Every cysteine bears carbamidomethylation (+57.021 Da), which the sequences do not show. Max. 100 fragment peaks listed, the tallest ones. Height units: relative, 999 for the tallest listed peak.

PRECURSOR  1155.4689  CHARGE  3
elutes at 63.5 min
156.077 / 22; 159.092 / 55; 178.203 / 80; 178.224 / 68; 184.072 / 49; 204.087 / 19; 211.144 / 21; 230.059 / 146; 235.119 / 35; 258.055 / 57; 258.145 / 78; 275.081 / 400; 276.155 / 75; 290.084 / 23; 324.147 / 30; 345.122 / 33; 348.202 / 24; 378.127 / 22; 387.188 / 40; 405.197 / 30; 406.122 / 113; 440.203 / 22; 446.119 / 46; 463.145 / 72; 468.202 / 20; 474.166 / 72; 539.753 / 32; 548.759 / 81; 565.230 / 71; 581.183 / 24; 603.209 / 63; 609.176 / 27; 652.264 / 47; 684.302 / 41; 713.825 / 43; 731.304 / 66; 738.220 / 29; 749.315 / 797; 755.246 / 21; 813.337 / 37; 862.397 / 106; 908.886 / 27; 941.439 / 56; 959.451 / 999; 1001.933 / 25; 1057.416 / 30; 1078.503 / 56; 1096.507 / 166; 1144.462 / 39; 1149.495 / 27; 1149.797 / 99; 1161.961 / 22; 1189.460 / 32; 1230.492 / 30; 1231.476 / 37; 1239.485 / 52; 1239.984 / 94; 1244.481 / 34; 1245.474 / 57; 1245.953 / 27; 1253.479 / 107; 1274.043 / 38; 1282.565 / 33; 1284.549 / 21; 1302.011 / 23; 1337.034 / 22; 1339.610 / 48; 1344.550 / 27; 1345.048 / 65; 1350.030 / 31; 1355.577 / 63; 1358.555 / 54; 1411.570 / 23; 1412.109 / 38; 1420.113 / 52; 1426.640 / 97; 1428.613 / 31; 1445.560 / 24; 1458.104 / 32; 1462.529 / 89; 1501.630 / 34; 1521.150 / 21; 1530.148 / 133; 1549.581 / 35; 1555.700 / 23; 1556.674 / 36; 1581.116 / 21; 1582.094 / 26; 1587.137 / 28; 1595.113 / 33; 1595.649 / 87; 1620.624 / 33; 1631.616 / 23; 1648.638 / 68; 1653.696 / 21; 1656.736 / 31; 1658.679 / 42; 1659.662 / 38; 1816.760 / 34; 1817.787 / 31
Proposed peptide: CNMGYEYSERGDSVCTESGWHPLPSCEEK
Reliability: 99%
Modified residues: only the fixed ones; Error: -0.0 ppm; Intensity explained: 79%; Cleavages seen: 22 of 28; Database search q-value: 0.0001; Measured neutral mass: 3463.385 Da; Stretches of unproven order: C1-N2, S8-D12, G19-W20
Matched peaks:
ion	m/z
y8	959.451
y6	749.315
b2	275.081
y9	1096.507
y26++	1530.148
b3	406.122
b21++	1253.479
y7	862.397
precursor-NH3+++	1149.797
y12	1426.640
b12	1462.529
y27++	1595.649
y9++	548.759
y2-H2O	258.145
y2	276.155
b4	463.145
int(PSCE)	474.166
y4	565.230
b14	1648.638
y6-H2O	731.304
int(PSCEE)	603.209
y23++	1355.577
b2-NH3	258.055
y8-H2O	941.439
y9-H2O	1078.503
imm W	159.092
b23++	1358.555
y24++	1420.113
y11	1339.610
y5	652.264
b4-NH3	446.119
y12++	713.825
int(PLPSCE)	684.302
y3-H2O	387.188
b28++	1659.662
y22++	1274.043
int(HP)	235.119
b13	1549.581
y25++	1501.630
b21-H2O++	1244.481
y15	1816.760
int(PSC)	345.122
b27++	1595.113
y9-H2O++	539.753
y14	1656.736
b23-NH3++	1350.030
y3	405.197
int(WH)	324.147
b6-NH3	738.220
y27-NH3++	1587.137
b5-NH3	609.176
y15++	908.886
y17++	1001.933
int(HPL)	348.202
y13	1555.700
b22++	1302.011
y24-NH3++	1411.570
b14-NH3	1631.616
a3	378.127
int(PL)	211.144
b6	755.246
y26-H2O++	1521.150
int(SGWH)	468.202

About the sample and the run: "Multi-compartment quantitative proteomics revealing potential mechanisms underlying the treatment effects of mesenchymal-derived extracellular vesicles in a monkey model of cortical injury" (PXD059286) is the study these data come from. Sample origin: Macaca mulatta. Recorded for this sample: material: depleted plasma; health: cortical injury of primary motor cortex; time: 14 days after injury (before second infusion). Digest: trypsin. Recorded with HCD fragmentation (instrument: Orbitrap Fusion Lumos).